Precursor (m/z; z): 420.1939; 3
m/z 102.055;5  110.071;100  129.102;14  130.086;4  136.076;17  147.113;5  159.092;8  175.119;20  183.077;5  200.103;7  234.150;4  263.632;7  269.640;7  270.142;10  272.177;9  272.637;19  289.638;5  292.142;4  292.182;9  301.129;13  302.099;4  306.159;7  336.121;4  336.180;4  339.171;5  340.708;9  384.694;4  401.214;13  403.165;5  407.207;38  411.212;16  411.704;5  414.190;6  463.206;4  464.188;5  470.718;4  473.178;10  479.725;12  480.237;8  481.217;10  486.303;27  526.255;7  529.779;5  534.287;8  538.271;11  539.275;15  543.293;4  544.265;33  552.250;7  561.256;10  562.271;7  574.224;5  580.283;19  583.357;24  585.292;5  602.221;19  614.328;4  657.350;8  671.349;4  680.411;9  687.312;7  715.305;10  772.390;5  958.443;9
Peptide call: HYGDELHTMR
P(correct): 99%
Calculated monoisotopic mass: 1257.5561 Da | Intensity explained: 54% | Backbone bonds with an ion: 8 of 9 | Taxon: Akkermansia muciniphila | Stretches of unproven order: G3-D4
Marked peaks: {"imm. E": 102.055, "imm. H": 110.071, "imm. Y": 136.076, "y_1": 175.119, "y_4-H2O++": 263.632, "y_4++": 272.637, "b_2": 301.129, "internal GDE": 302.099, "y_2": 306.159, "internal YGD": 336.121, "y_6-H2O++": 384.694, "y_3": 407.207, "parent-H2O+++": 414.190, "y_8-H2O++": 470.718, "b_4": 473.178, "y_8++": 479.725, "y_4-H2O": 526.255, "y_4": 544.265, "y_9-H2O++": 552.250, "y_9++": 561.256, "a_5": 574.224, "b_5": 602.221, "y_5": 657.350, "a_6": 687.312, "b_6": 715.305, "y_8": 958.443}
Probable second peptide in the scan: QSHGAVPPPTLR, 3+, precursor 420.57. Ions: b_5 481.217, y_4 486.303, b_6 580.283, y_5 583.357, y_6 680.411

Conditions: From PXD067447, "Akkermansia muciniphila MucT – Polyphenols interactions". In terms of species, the sample is from Akkermansia muciniphila ATCC BAA-835. The sample: strain: MucT (ATCC BAA-835); material: cells; medium: basal medium; treatment: vehicle control; time: 12 h. The peptides result from digestion with trypsin. The fragmentation method was HCD, and the measurements were made on Orbitrap Exploris 480.